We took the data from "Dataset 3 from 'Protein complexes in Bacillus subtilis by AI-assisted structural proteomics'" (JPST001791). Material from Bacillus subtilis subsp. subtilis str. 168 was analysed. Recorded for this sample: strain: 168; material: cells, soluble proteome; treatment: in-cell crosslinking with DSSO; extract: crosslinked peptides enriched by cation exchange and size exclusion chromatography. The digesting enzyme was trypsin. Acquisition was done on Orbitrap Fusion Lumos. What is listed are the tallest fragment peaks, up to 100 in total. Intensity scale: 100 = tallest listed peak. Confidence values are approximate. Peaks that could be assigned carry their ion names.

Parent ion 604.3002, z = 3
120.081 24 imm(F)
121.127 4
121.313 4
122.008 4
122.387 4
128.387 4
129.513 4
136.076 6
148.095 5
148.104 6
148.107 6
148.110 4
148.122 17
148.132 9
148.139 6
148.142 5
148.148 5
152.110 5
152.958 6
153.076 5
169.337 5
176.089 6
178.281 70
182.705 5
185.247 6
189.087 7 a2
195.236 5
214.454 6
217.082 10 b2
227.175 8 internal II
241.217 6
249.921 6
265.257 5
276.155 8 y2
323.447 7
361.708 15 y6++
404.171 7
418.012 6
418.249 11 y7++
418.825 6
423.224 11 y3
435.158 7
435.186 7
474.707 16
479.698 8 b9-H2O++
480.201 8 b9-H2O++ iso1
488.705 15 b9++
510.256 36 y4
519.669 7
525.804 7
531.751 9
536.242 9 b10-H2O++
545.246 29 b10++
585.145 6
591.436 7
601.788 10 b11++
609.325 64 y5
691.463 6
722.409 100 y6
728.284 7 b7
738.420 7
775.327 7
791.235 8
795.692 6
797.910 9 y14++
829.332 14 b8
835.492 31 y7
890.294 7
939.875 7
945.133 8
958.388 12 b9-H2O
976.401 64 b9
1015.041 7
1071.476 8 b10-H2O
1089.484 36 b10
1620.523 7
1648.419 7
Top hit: TDGTHSETFIIVSFEK (0.99)
Formula: C81H123N19O28 | Theoretical neutral mass: 1809.8785 Da | Mass error: +0.2 ppm | Precursor neutral mass: 1809.879 Da | Order not shown by the fragments: T1-D2, G3-E7, E15-K16